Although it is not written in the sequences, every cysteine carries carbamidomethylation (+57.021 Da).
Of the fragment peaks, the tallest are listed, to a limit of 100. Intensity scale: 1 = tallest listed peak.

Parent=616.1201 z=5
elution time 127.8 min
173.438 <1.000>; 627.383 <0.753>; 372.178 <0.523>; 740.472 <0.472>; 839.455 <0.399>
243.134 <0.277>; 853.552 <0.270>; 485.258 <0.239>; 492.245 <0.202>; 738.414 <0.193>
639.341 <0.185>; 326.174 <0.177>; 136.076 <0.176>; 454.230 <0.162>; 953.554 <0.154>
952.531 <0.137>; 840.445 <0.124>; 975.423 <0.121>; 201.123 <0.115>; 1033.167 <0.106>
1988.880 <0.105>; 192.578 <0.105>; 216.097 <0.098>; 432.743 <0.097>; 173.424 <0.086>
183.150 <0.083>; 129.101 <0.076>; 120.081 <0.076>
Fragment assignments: {"immonium F": 120.081, "y1-H2O": 129.101, "b2": 243.134, "int PLD": 326.174, "b3": 372.178, "int PLDQ": 454.230, "b4": 485.258, "y5": 639.341, "y6": 738.414, "y7": 839.455, "y14-NH3^2": 840.445, "y8": 952.531}
First choice: IEEIPLDQVDIDKENEMLITVAHFHK, probability 90%
Calculated monoisotopic mass: 3075.5587 Da; Mass error: +1.8 ppm; Matched intensity: 39%; Cleavages seen: 7 of 25; From protein: Ubiquitin carboxyl-terminal hydrolase 7 (Usp7, Q6A4J8); Position in protein: 973-998; Protein's organism: Mus musculus; Neutral mass: 3075.564 Da

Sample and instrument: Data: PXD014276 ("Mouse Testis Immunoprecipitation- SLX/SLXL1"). The origin of the sample is Mus musculus. Sample details: material: testis lysate; treatment: SLX/SLXL1 antibody immunoprecipitation. Enzyme used for proteolysis: trypsin. Peptides were fragmented with HCD.